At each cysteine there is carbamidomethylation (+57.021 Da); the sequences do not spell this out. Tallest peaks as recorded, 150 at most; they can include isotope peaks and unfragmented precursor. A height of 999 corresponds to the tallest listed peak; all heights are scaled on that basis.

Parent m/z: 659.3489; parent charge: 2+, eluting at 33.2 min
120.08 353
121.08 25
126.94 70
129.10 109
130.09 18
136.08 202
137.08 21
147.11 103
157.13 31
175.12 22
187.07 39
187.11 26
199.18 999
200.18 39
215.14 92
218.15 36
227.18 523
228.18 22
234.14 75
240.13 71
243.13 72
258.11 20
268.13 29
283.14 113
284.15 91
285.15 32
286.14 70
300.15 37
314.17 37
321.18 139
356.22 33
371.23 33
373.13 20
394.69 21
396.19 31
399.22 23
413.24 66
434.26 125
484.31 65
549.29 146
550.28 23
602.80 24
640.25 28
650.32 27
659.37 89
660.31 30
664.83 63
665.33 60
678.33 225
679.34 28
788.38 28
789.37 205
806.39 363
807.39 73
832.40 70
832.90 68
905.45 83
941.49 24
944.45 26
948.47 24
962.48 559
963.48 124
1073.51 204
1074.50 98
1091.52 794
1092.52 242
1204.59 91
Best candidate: LLEGVQEDLSSK (99%)
Calculated monoisotopic mass: 1316.6824 Da
Intensity explained: 77%
Cleavages seen: 11 of 11
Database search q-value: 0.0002
Neutral mass: 1316.683 Da
Residues the ladder does not order: none
Assignments: y1-H2O at 129.10, y1-NH3 at 130.09, y1 at 147.11, internal-EG at 187.07, a2 at 199.18, a2 iso1 at 200.18, internal-LE-CO at 215.14, b2 at 227.18, b2 iso1 at 228.18, y2 at 234.14, internal-LE at 243.13, internal-QE at 258.11, internal-EGV-H2O at 268.13, internal-GVQ at 285.15, internal-EGV at 286.14, internal-LEG at 300.15, y3 at 321.18, b3 at 356.22, internal-QED at 373.13, y7-H2O^2+ at 394.69, internal-LEGV at 399.22, b4 at 413.24, y4 at 434.26, y5 at 549.29, y5 iso1 at 550.28, y11^2+ at 602.80, y6 at 678.33, y7-H2O at 788.38, y7-NH3 at 789.37, y7 at 806.39, y7 iso1 at 807.39, y8 at 905.45, y9 at 962.48, y9 iso1 at 963.48, y10-H2O at 1073.51, y10-NH3 at 1074.50, y10 at 1091.52, y10 iso1 at 1092.52, y11 at 1204.59

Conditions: Protease: trypsin. Fragmented using HCD.